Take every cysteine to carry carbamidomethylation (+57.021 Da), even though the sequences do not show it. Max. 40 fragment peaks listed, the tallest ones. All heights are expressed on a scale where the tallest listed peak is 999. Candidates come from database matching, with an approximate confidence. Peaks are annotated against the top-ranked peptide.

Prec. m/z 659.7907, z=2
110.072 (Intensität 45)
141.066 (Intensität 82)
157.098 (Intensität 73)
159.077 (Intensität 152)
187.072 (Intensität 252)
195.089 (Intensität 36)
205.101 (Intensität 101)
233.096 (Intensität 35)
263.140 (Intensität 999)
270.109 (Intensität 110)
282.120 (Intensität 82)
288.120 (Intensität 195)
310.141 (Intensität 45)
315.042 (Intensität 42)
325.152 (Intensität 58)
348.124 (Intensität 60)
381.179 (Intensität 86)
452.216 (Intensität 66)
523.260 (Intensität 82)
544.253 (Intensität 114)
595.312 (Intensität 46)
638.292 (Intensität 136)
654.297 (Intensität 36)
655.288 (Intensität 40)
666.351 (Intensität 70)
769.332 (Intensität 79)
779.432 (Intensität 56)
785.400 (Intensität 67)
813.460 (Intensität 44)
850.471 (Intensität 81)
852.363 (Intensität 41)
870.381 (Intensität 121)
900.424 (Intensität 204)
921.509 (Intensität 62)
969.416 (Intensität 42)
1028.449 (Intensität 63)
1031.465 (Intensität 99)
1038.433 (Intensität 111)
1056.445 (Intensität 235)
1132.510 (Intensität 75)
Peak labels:
263.140  y2 +PF
544.253  y5 +HGS
785.400  y7 +LQ
900.424  y8 +D
1031.465  y9 +M
1132.510  y10 +T
187.072  b2 +GE
288.120  b3 +T
969.416  b9
1056.445  b10 +S
654.297  y6-H2O
655.288  y6-NH3
270.109  b3-H2O
1038.433  b10-H2O
159.077  a2
1028.449  a10
195.089  int(HG)
205.101  int(TM-CO)
233.096  int(TM)
282.120  int(HGS)
348.124  int(TMD)
110.072  immonium H
Top candidate: GETMDLQHGSPF (confidence 0.99)
Explained intensity: 71%; Bonds covered: 7 of 11

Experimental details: The sample analysed here came from Homo sapiens. Fragmentation = HCD.